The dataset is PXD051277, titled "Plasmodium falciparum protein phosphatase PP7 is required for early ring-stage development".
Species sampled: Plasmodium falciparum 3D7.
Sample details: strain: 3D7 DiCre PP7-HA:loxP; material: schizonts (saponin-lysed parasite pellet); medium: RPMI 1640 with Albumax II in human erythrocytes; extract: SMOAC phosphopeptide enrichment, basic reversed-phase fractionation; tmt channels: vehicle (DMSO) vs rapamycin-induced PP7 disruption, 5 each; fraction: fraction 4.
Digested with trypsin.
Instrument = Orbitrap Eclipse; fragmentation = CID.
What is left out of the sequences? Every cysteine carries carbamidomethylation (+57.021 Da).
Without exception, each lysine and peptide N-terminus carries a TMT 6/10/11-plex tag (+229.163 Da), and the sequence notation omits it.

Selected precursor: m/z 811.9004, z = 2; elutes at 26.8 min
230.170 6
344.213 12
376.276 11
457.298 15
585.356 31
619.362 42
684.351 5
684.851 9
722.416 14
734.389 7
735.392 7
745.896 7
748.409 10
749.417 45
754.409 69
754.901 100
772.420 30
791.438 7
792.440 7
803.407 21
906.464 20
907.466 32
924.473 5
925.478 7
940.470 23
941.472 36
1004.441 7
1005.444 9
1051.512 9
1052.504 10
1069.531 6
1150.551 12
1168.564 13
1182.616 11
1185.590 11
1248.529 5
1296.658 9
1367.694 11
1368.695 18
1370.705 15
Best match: NLQHS[Phospho]DNEK
Est. probability: 0.99
Not ruled out: none found
Error: -0.3 ppm
Share of listed intensity explained: 30%
Cleavages seen: 7 of 8
Source protein: Uncharacterized protein (PF3D7_1354900, Q8IDF2)
Residues: 189-197
Taxon: Plasmodium falciparum
Precursor neutral mass: 1621.786 Da
Labelled peaks:
230.170: whole tag
344.213: b1
376.276: y1
457.298: b2
585.356: b3
619.362: y3
722.416: b4
734.389: y4
791.438: b5-H3PO4
803.407: y5-H3PO4
906.464: b6-H3PO4
940.470: y6-H3PO4
1004.441: b6